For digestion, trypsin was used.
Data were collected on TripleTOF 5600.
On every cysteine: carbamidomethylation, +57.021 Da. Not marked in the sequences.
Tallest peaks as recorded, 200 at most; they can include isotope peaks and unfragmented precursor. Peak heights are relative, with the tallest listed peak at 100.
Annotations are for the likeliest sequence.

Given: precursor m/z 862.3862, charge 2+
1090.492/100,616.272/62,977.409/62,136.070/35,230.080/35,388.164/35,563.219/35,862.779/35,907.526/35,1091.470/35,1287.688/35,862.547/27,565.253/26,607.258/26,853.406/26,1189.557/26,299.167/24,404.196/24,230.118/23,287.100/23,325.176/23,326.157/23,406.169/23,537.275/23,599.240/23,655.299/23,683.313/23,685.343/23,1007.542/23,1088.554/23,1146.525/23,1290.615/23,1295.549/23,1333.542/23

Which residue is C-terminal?
That is arginine (R).

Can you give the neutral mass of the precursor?
By the relation M = (m/z − 1.00728) × 2, M is 1722.758 Da.

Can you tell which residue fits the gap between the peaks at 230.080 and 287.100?
The two peaks differ by 57.020; this matches glycine (G), residue mass 57.021.

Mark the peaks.
404.196 [y3], 977.409 [y8], 1090.492 [y9], 1189.557 [y10], 1290.615 [y11], 230.080 [b2], 287.100 [b3], 616.272 [b6-H2O], 388.164 [int(CQV)]

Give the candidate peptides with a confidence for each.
{"DNGFTVLDACQVNDR": "99%"}

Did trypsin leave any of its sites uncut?
Missed cleavages: none.

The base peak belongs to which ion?
The ion y9 gives the peak at m/z 1090.492; it corresponds to the last 9 residues (LDACQVNDR), charge 1+.

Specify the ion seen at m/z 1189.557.
The ion y10 accounts for m/z 1189.557: the last 10 residues (VLDACQVNDR), charge 1+.

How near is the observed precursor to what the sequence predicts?
Calculation gives m/z 862.3889, hence an error of -3.1 ppm.